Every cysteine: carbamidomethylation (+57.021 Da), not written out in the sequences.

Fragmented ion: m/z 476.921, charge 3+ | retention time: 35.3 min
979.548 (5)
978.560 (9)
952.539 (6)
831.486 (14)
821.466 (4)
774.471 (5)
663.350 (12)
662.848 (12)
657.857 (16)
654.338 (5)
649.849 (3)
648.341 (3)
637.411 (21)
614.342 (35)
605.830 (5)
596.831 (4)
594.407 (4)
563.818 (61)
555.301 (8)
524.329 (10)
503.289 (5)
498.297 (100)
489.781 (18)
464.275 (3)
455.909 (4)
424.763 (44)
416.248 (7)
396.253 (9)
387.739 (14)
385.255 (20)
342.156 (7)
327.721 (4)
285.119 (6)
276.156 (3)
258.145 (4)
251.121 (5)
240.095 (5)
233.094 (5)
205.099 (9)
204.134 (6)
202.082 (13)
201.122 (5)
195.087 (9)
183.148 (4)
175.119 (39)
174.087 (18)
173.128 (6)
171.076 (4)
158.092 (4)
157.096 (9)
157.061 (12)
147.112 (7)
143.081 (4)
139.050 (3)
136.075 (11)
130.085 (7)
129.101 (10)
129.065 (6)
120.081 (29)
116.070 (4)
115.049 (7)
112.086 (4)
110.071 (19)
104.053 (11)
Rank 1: NSTMFGHLRPLR - 0.99
Modified residues: none; Monoisotopic mass: 1427.7456 Da; Observed mass: 1427.741 Da
Interpreted peaks:
  175.119 y1+
  385.255 y3+
  327.721 y5++
  396.253 y6++
  424.763 y7++
  498.297 y8++
  563.818 y9++
  614.342 y10++
  657.857 y11++
  202.082 b2+
  158.092 y1-NH3+
  524.329 y4-NH3+
  637.411 y5-NH3+
  774.471 y6-NH3+
  387.739 y6-NH3++
  831.486 y7-NH3+
  416.248 y7-NH3++
  978.560 y8-NH3+
  489.781 y8-NH3++
  555.301 y9-NH3++
  605.830 y10-NH3++
  285.119 b3-H2O+
  174.087 a2+
  195.087 int GH
  205.099 int TM-CO
  233.094 int TM
  342.156 int FGH
  464.275 int GHLR
  104.053 imm. M
  110.071 imm. H
  112.086 imm. R-NH3
  120.081 imm. F

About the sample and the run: Conditions of this sample: run type: standard. Fragmentation technique: HCD. The sample consists of synthetic peptides.